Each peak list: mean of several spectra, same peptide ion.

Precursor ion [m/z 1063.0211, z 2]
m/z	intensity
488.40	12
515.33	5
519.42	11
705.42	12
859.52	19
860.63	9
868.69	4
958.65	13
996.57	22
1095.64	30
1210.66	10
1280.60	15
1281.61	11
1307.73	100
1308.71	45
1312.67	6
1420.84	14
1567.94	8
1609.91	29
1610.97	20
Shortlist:
1. WIEEFLPDHVDTAGGPVSR	90%
Share of listed intensity explained: 67%; Cleavages seen: 8 of 18; Order not shown by the fragments: W1-E4, D11-G14, G15-R19
Peak assignments: y5 at 515.33; b5 at 705.42; y9 at 859.52; y9 isotope at 860.63; y10 at 958.65; y11 at 1095.64; y12 at 1210.66; y13 at 1307.73; y13 isotope at 1308.71; y14 at 1420.84; y15 at 1567.94

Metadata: Origin (species): Zea mays. The fragments were produced by HCD. Low-resolution MS/MS; allow 0.5 m/z on fragment masses.